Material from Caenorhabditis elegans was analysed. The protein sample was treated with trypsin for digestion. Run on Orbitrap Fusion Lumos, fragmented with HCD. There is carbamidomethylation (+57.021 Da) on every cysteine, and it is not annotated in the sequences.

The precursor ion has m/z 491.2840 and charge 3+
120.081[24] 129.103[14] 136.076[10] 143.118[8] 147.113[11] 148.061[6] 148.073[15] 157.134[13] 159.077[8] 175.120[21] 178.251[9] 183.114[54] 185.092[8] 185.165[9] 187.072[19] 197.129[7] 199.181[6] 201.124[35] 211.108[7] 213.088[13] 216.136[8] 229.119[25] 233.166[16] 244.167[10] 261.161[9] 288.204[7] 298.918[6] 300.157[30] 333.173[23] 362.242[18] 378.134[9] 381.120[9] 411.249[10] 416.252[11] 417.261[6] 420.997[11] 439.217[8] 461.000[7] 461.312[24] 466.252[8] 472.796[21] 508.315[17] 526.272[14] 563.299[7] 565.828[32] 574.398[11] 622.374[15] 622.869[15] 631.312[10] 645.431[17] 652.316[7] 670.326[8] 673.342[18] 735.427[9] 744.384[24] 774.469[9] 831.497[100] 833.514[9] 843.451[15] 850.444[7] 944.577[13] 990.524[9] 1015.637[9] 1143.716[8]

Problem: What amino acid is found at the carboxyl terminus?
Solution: K, lysine.

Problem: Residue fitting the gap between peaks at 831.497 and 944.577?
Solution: They sit 113.080 apart, and that matches leucine or isoleucine (L/I) (residue mass 113.084).

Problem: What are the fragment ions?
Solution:
mz,ion
147.113,y1
362.242,y3
461.312,y4
574.398,y5
645.431,y6
774.469,y7
831.497,y8
416.252,y8^2
944.577,y9
472.796,y9^2
508.315,y10^2
565.828,y11^2
622.374,y12^2
229.119,b2
129.103,y1-H2O
211.108,b2-H2O
439.217,b4-H2O
201.124,a2
300.157,int. LDA

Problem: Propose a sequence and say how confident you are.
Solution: {"EVLDALGEALVSKK": 0.99}

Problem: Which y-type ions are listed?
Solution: y1, y3, y4, y5, y6, y7, y8, y9, y10, y11 and y12.

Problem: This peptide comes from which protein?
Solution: ABC transporter domain-containing protein (abcf-1, Q19554), residues 609 to 622.

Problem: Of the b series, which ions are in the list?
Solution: b2.

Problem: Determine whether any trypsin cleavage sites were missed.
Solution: Yes: after K13 (1 in all).